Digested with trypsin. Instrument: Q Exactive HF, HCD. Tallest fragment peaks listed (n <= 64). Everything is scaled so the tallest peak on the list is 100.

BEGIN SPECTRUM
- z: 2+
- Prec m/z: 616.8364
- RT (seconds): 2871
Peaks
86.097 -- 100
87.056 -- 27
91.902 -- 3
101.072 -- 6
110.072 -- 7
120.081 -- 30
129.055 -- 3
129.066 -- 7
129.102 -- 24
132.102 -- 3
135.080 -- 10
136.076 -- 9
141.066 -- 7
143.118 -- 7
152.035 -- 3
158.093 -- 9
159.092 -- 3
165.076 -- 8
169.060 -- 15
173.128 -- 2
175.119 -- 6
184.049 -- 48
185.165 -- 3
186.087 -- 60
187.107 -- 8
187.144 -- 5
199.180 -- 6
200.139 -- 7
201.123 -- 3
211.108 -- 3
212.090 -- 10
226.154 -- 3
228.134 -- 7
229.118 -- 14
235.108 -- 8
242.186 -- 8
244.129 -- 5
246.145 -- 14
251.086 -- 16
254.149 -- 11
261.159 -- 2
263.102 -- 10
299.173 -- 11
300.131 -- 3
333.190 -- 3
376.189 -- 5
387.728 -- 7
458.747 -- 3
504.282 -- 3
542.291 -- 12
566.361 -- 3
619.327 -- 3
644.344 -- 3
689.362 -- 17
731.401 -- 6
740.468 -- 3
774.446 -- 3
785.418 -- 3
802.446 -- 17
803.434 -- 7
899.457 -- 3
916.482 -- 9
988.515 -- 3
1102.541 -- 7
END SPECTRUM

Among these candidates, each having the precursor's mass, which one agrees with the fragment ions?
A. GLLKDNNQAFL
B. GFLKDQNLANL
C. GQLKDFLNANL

It's C: GQLKDFLNANL. For the b and y ions, the match counts are 1 for A, 5 for B and 9 for C.

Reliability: near certain
Peak assignments: 86.097 [imm L/I] | 87.056 [imm N] | 101.072 [imm Q] | 120.081 [imm F] | 132.102 [y1] | 158.093 [a2] | 169.060 [b2-NH3] | 186.087 [b2] | 228.134 [y2-H2O] | 229.118 [y2-NH3] | 235.108 [internal DF-CO] | 242.186 [internal LK] | 244.129 [internal KD] | 246.145 [y2] | 261.159 [internal FL] | 263.102 [internal DF] | 299.173 [b3] | 300.131 [internal NAN] | 376.189 [internal DFL] | 458.747 [b8 2+] | 504.282 [internal LKDF] | 542.291 [b5] | 689.362 [b6] | 774.446 [a7] | 785.418 [b7-NH3] | 802.446 [b7] | 899.457 [b8-NH3] | 916.482 [b8]